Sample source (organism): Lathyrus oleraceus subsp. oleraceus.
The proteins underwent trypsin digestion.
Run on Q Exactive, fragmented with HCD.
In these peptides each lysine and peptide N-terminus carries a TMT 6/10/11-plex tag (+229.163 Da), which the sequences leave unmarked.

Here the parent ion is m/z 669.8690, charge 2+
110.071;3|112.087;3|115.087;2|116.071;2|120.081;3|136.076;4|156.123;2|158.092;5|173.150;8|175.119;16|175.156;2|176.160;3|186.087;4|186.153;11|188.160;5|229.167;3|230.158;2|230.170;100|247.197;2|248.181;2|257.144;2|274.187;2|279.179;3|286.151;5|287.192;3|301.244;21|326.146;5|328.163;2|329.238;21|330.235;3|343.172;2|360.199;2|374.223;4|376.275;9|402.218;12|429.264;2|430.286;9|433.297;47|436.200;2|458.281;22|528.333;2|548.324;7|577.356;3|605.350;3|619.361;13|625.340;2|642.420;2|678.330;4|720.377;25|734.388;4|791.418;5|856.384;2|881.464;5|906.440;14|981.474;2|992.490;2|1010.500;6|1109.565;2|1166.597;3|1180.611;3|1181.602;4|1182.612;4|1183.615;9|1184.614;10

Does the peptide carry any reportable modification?
No, none.

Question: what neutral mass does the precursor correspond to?
Evaluating 2 × (m/z − 1.00728) gives 1337.723 Da.

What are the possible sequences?
1. VEFDADGK 99%

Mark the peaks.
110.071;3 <?>|112.087;3 <?>|115.087;2 <?>|116.071;2 <?>|120.081;3 <F immonium>|136.076;4 <?>|156.123;2 <?>|158.092;5 <?>|173.150;8 <?>|175.119;16 <?>|175.156;2 <?>|176.160;3 <?>|186.087;4 <?>|186.153;11 <?>|188.160;5 <?>|229.167;3 <?>|230.158;2 <?>|230.170;100 <cleaved tag>|247.197;2 <?>|248.181;2 <?>|257.144;2 <?>|274.187;2 <?>|279.179;3 <?>|286.151;5 <?>|287.192;3 <?>|301.244;21 <a1>|326.146;5 <?>|328.163;2 <?>|329.238;21 <b1>|330.235;3 <?>|343.172;2 <?>|360.199;2 <?>|374.223;4 <?>|376.275;9 <y1>|402.218;12 <?>|429.264;2 <?>|430.286;9 <a2>|433.297;47 <y2>|436.200;2 <?>|458.281;22 <b2>|528.333;2 <?>|548.324;7 <y3>|577.356;3 <a3>|605.350;3 <b3>|619.361;13 <y4>|625.340;2 <?>|642.420;2 <?>|678.330;4 <?>|720.377;25 <b4>|734.388;4 <y5>|791.418;5 <b5>|856.384;2 <?>|881.464;5 <y6>|906.440;14 <b6>|981.474;2 <?>|992.490;2 <y7-H2O>|1010.500;6 <y7>|1109.565;2 <?>|1166.597;3 <?>|1180.611;3 <?>|1181.602;4 <?>|1182.612;4 <?>|1183.615;9 <?>|1184.614;10 <?>